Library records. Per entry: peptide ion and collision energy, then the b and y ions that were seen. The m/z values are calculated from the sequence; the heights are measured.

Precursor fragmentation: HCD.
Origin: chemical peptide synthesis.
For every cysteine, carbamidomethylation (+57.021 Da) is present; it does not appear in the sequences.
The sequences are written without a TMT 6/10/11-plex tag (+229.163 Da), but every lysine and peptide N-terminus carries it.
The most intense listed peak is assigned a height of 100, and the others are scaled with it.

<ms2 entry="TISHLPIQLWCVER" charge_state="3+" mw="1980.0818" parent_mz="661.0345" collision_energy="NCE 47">
<MZ>175.119 304.162 331.218 334.700 391.242 403.230 444.302 531.334 563.261 668.393 749.340 781.477 862.424 990.483 1103.567 1200.619</MZ>
<relInt>27 6 33 15 3 4 43 100 10 28 15 5 11 10 5 9</relInt>
<ann>"y1" "y2" "b1" "b4²⁺" "b5²⁺" "y3" "b2" "b3" "y4" "b4" "y5" "b5" "y6" "y7" "y8" "y9"</ann>
</ms2>

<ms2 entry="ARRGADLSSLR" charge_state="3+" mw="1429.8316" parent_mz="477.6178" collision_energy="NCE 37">
<MZ>175.119 229.158 288.203 301.207 307.208 335.719 371.238 375.235 428.751 457.308 462.267 485.293 487.773 528.809 565.823 572.325 575.351 690.378 761.415 818.437</MZ>
<relInt>91 4 3 3 10 3 13 6 100 6 26 4 14 8 2 26 93 10 5 21</relInt>
<ann>"y1" "b2²⁺" "y2" "b1" "b3²⁺" "b4²⁺" "b5²⁺" "y3" "b6²⁺" "b2" "y4" "b7²⁺" "y9²⁺" "b8²⁺" "y10²⁺" "b9²⁺" "y5" "y6" "y7" "y8"</ann>
</ms2>

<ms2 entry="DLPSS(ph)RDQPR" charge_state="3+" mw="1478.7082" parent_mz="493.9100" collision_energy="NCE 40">
<MZ>175.119 272.172 336.183 345.197 400.230 458.281 515.257</MZ>
<relInt>75 23 8 91 55 100 20</relInt>
<ann>"y1" "y2" "y5²⁺" "b1" "y3" "b2" "y4"</ann>
</ms2>

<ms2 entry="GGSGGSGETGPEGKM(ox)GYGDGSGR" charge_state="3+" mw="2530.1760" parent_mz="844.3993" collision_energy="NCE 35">
<MZ>175.119 232.140 287.192 319.172 344.213 376.194 431.245 491.221 545.288 548.242 632.320 665.325 689.342 711.306 768.327 778.372 806.883 808.918 818.384 857.407 882.435 910.946 915.362 919.432 976.453 992.478 1020.988 1078.502 1179.039 1202.549 1259.570</MZ>
<relInt>5 2 3 1 1 100 3 5 2 3 5 6 6 2 7 3 3 13 17 4 3 2 1 7 9 2 3 21 4 10 2</relInt>
<ann>"y1" "y2" "b1" "y3" "b2" "y4" "b3" "y5" "b5" "y6" "b6" "y11²⁺" "b7" "y7" "y8" "y13²⁺" "y14²⁺" "b14²⁺" "b8" "y15²⁺" "b15²⁺" "b16²⁺" "y9" "b9" "b10" "b17²⁺" "b18²⁺" "b19²⁺" "b22²⁺" "b12" "b13"</ann>
</ms2>

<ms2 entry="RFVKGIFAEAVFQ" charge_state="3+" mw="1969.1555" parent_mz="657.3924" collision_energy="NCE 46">
<MZ>147.076 294.145 386.271 495.337 523.847 580.389 653.924 689.442 753.964 789.482</MZ>
<relInt>100 38 14 8 19 41 75 60 89 13</relInt>
<ann>"y1" "y2" "b1" "b4²⁺" "b5²⁺" "b6²⁺" "b7²⁺" "b8²⁺" "b9²⁺" "b10²⁺"</ann>
</ms2>

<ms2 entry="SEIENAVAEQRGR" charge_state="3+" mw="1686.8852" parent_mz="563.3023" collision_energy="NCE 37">
<MZ>175.119 232.140 258.654 317.202 358.694 408.228 446.245 500.768 516.300 559.329 621.831 645.343 686.352 688.371 716.380 728.883 757.394 802.414 815.448 873.452 972.520</MZ>
<relInt>77 17 91 11 13 23 38 55 23 81 28 15 26 100 49 19 36 77 13 60 13</relInt>
<ann>"y1" "y2" "y4²⁺" "b1" "y6²⁺" "y7²⁺" "b2" "y9²⁺" "y4" "b3" "y11²⁺" "y5" "y12²⁺" "b4" "y6" "b11²⁺" "b12²⁺" "b5" "y7" "b6" "b7"</ann>
</ms2>

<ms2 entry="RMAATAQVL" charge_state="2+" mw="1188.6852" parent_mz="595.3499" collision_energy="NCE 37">
<MZ>132.102 231.170 330.197 380.720 386.271 416.239 480.268 529.803 659.386 760.434 831.471 959.529</MZ>
<relInt>6 8 1 7 2 14 100 13 2 4 17 26</relInt>
<ann>"y1" "y2" "b4²⁺" "b5²⁺" "b1" "b6²⁺" "b7²⁺" "b8²⁺" "b4" "b5" "b6" "b7"</ann>
</ms2>

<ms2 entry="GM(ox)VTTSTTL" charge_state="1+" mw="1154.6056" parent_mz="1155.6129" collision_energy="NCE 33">
<MZ>233.150 287.192 334.197 434.227 533.295 634.343 735.391 822.423 923.471 1024.518</MZ>
<relInt>6 43 10 94 80 100 78 78 65 43</relInt>
<ann>"y2" "b1" "y3" "b2" "b3" "b4" "b5" "b6" "b7" "b8"</ann>
</ms2>

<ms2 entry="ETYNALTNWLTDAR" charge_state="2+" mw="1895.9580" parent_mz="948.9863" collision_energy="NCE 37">
<MZ>175.119 246.156 359.213 361.183 460.260 462.231 575.315 623.324 737.367 761.394 808.404 875.437 921.488 976.485 1022.536 1089.569 1136.578 1160.606 1274.649 1322.658 1435.742 1437.712 1536.790 1538.760 1651.817 1722.854</MZ>
<relInt>19 100 26 5 18 4 5 11 23 6 27 6 19 10 10 8 15 8 10 6 3 7 1 12 5 3</relInt>
<ann>"y1" "y2" "b1" "y3" "b2" "y4" "y5" "b3" "b4" "y6" "b5" "y7" "b6" "y8" "b7" "y9" "b8" "y10" "y11" "b9" "b10" "y12" "b11" "y13" "b12" "b13"</ann>
</ms2>